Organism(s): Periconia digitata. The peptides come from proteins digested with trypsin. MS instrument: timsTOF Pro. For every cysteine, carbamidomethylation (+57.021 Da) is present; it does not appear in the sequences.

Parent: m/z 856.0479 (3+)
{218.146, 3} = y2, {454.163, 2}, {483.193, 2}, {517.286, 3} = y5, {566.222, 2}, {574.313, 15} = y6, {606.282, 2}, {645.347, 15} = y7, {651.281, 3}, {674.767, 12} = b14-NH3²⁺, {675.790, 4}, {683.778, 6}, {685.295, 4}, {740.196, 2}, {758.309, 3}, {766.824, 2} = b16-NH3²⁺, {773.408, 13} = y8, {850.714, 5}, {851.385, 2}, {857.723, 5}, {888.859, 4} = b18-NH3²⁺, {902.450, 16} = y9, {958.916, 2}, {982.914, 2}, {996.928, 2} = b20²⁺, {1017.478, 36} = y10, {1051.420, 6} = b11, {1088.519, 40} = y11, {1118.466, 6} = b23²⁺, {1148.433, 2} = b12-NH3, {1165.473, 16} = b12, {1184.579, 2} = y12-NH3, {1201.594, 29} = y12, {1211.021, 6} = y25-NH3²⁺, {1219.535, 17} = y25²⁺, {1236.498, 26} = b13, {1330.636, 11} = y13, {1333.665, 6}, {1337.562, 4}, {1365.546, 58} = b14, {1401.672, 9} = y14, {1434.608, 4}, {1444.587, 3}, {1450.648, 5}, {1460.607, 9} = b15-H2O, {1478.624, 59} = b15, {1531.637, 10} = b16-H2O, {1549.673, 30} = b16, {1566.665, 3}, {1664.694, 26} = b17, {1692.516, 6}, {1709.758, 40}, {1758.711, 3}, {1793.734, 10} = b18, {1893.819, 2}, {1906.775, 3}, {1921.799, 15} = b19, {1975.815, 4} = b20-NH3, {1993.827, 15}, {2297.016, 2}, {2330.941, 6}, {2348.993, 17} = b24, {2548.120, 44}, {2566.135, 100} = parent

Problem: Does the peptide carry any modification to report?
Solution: Modifications to report: none.

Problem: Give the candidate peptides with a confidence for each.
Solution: QAAHGWGGNDGNAELADEQAGDAIAK (high)

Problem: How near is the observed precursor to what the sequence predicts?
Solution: Since the calculated m/z is 856.0566, the error works out to -10.2 ppm.

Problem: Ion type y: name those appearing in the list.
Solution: y2, y5, y6, y7, y8, y9, y10, y11, y12, y13, y14 and y25.

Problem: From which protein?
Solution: Hyaluronan/mRNA-binding protein domain-containing protein (PDIGIT_LOCUS6114, A0A9W4XIP1), residues 127 to 152.

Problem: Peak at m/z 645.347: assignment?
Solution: m/z: 645.347 | Ion: y7 | Description: the last 7 residues (AGDAIAK), charge 1+